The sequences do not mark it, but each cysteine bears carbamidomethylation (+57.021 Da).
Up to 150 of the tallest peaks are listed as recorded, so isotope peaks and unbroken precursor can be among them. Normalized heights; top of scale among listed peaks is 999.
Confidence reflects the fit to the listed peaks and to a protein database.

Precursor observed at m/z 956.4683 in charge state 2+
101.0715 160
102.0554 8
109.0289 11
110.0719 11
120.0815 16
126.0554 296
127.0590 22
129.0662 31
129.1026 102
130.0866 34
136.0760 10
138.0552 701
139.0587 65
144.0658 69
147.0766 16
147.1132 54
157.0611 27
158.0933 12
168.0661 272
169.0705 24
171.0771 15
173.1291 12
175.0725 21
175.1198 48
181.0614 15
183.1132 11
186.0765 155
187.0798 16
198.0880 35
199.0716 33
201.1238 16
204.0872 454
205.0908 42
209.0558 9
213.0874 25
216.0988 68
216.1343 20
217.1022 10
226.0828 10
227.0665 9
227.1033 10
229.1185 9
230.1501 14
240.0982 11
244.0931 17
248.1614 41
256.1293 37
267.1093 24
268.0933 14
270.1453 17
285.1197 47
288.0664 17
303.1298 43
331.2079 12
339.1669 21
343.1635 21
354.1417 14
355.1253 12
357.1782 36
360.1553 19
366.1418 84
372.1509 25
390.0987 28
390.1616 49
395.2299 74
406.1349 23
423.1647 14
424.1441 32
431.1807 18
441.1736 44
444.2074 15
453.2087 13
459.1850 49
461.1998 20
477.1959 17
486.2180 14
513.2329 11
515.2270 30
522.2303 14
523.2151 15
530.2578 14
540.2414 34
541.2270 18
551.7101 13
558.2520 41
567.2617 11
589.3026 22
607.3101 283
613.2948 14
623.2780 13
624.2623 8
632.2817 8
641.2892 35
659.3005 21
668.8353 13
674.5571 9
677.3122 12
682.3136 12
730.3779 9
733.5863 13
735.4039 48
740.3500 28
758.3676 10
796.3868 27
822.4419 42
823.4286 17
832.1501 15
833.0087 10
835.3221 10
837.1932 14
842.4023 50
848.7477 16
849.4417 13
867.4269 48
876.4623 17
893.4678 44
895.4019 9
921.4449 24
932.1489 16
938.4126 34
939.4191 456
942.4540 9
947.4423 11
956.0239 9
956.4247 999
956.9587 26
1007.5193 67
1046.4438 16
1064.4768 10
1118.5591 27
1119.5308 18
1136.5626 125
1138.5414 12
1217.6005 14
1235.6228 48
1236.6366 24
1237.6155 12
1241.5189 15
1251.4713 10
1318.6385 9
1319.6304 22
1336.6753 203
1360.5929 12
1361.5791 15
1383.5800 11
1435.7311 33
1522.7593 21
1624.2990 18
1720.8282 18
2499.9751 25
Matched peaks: y1 147.1132 | y2 248.1614 | y3 395.2299 | y5 607.3101 | y6 735.4039 | y7 822.4419 | y8 893.4678 | y9 1007.5193 | y10 1136.5626 | y11 1235.6228 | y12 1336.6753 | y12++ 668.8353 | y13 1435.7311 | y14 1522.7593 | b2 175.0725 | b3 303.1298 | b4 390.1616 | b5 477.1959 | b7 677.3122 | y1-H2O 129.1026 | y1-NH3 130.0866 | y2-H2O 230.1501 | y5-H2O 589.3026 | y10-H2O 1118.5591 | y10-NH3 1119.5308 | y16-NH3 1720.8282 | b2-H2O 157.0611 | b3-H2O 285.1197 | b4-H2O 372.1509 | b5-H2O 459.1850 | b6-H2O 558.2520 | b7-H2O 659.3005 | b8-H2O 758.3676 | a2 147.0766 | VEN internal 343.1635 | PDF internal 360.1553 | TVEN internal 444.2074 | Q immonium 101.0715 | E immonium 102.0554 | F immonium 120.0815 | y11 iso1 1236.6366
Proposed sequence: SSQSSVTVENASKPDFTK
Estimated probability: 99%
Modifications: none
Backbone bonds with an ion: 15 of 17
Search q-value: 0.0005
Protein match: Zinc finger protein 280C (ZNF280C, Q8ND82)
Residues: 114-131
Measured neutral mass: 1910.922 Da

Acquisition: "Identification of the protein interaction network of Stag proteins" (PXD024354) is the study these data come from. Sample from Homo sapiens. The study maps chromatin-bound STAG1 (SA1) interaction partners in HCT116 cells with and without acute auxin-induced RAD21 (cohesin) degradation. SA1 immunoprecipitations from untreated, auxin-treated, control siRNA and SA1 siRNA cells, plus IgG mock pulldowns, were compared by label-free quantification in three biological replicates. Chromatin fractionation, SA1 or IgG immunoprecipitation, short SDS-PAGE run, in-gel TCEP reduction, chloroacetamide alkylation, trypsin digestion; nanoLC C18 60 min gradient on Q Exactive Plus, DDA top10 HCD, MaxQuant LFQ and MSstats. Conditions of this sample: strain: HCT116 RAD21-mAID-mClover OsTIR1; material: chromatin-bound protein immunoprecipitate. Cleaved with trypsin. Peaks come from MaxQuant's processed lists, in which most multiply charged fragments are given as 1+.